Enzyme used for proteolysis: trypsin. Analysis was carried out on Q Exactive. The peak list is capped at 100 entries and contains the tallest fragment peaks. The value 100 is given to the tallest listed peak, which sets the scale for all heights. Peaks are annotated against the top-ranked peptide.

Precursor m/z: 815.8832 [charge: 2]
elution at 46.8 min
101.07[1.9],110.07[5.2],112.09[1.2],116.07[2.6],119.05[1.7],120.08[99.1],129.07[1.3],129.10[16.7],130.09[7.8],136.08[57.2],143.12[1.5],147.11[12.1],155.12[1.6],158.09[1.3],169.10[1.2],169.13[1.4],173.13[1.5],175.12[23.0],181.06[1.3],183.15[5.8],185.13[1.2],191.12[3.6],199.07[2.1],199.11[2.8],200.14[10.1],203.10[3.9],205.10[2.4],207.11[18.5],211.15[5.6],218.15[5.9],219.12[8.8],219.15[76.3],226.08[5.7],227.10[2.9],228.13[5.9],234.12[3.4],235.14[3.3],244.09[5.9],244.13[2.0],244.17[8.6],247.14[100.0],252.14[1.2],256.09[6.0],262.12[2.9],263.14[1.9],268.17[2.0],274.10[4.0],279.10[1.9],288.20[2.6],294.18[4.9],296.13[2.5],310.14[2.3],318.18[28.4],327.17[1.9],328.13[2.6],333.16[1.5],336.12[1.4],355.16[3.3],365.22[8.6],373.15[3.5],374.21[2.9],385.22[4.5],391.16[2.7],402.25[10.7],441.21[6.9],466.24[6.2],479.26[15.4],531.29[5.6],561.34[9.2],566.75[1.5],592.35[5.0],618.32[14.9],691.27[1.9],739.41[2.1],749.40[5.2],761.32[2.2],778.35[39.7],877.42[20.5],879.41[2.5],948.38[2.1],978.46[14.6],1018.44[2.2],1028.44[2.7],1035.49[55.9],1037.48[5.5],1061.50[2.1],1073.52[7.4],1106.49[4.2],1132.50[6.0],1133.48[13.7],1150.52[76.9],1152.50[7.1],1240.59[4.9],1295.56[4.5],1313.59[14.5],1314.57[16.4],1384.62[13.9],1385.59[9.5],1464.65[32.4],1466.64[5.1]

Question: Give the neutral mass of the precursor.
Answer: The neutral mass is 1629.752 Da, from (m/z − 1.00728) × 2.

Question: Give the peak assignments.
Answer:
mz,ion
175.12,y1 +R
288.20,y2 +L
402.25,y3 +N
531.29,y4 +E
618.32,y5 +S
778.35,y6 +C[Carbamidomethyl]
877.42,y7 +V
978.46,y8 +T
1035.49,y9 +G
1150.52,y10 +N[Deamidated]
1313.59,y11 +Y
1384.62,y12 +A
247.14,b2 +VF
318.18,b3 +A
158.09,y1-NH3
385.22,y3-NH3
761.32,y6-NH3
1132.50,y10-H2O
1133.48,y10-NH3
566.75,y10-H2O^2+
1295.56,y11-H2O
219.15,a2
200.14,internal-NL-CO
226.08,internal-EN-H2O
228.13,internal-NL
244.09,internal-EN
256.09,internal-N[Deamidated]GT-H2O
274.10,internal-N[Deamidated]GT
279.10,internal-YN[Deamidated]
336.12,internal-YN[Deamidated]G
112.09,immonium R-NH3
120.08,immonium F
136.08,immonium Y

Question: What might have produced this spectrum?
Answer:
- VFAYN[Deamidated]GTVC[Carbamidomethyl]SENLR: 99%

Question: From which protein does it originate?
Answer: Alpha-D-phosphohexomutase alpha/beta/alpha domain-containing protein (HMPREF9195_00290, A0AA87TH41, Treponema medium), residues 537 to 550.

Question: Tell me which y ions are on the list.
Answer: y1, y2, y3, y4, y5, y6, y7, y8, y9, y10, y11 and y12.